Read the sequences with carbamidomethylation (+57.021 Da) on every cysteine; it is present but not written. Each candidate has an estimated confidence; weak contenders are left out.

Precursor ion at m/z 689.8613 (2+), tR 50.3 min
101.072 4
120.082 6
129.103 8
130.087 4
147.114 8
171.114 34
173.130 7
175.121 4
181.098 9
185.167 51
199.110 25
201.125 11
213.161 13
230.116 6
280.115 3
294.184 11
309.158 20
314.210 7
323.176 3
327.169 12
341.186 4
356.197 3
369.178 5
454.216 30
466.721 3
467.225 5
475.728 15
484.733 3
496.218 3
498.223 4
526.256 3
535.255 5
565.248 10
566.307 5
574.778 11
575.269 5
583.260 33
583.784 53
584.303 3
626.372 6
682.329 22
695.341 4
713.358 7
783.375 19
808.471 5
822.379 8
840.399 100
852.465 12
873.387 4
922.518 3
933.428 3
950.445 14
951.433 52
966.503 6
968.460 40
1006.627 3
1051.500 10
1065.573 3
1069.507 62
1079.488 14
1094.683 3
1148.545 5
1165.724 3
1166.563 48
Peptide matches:
#1 LVPTQGTVECFK - 0.99
Chemical formula: C61H99N15O19S
Error: +8.6 ppm
Order not shown by the fragments: L1-V2
Peaks accounted for:
147.114 → y1
294.184 → y2
454.216 → y3
583.260 → y4
682.329 → y5
783.375 → y6
840.399 → y7
968.460 → y8
484.733 → y8 2+
1069.507 → y9
535.255 → y9 2+
1166.563 → y10
583.784 → y10 2+
213.161 → b2
129.103 → y1-H2O
130.087 → y1-NH3
565.248 → y4-H2O
950.445 → y8-H2O
951.433 → y8-NH3
475.728 → y8-H2O 2+
1051.500 → y9-H2O
526.256 → y9-H2O 2+
1148.545 → y10-H2O
574.778 → y10-H2O 2+
575.269 → y10-NH3 2+
185.167 → a2
171.114 → int(PT-CO)
173.130 → int(TV-CO)
181.098 → int(PT-H2O)
199.110 → int(PT)
201.125 → int(TV)
230.116 → int(TQ)
309.158 → int(PTQ-H2O)
327.169 → int(PTQ)
101.072 → immonium Q
120.082 → immonium F

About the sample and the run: Digested with trypsin. Measured on Orbitrap Fusion Lumos (HCD).